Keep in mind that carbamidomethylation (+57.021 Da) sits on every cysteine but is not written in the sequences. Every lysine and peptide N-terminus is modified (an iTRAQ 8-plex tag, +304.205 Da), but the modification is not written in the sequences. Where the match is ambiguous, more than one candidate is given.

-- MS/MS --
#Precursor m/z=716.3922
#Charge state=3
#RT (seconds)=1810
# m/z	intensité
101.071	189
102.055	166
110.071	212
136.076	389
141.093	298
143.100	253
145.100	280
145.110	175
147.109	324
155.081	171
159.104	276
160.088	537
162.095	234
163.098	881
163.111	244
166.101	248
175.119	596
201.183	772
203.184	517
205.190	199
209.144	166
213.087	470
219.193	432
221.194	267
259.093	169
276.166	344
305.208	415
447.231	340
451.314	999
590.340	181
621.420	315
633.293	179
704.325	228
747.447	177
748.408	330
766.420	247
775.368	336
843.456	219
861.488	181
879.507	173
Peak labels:
101.07 → imm. Q
451.31 → y1
621.42 → y3
748.41 → b5-H2O
766.42 → b5
861.49 → b6-H2O
879.51 → b6
Call: TATSTIPDFCQGIK
Probability correct: 0.90
Alternative assignments: -
Modifications: only the fixed ones; Share of listed intensity explained: 19%; Cleavages seen: 4 of 13; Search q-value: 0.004; Measured neutral mass: 2146.155 Da

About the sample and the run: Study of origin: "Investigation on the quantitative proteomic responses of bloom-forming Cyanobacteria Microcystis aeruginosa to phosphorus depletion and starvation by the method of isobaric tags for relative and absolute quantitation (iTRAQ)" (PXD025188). Material from Microcystis aeruginosa was analysed. Cells ground in liquid nitrogen, TCA/acetone precipitation, SDT lysis, FASP trypsin digestion, 8-plex iTRAQ labelling, pooled, SCX fractionation into 15 fractions, C18 nanoLC-MS/MS (60 min) on Q Exactive, positive mode, top-10 HCD. The peptides come from proteins digested with trypsin. Peptides were fragmented with HCD and the spectra were recorded on Q Exactive HF.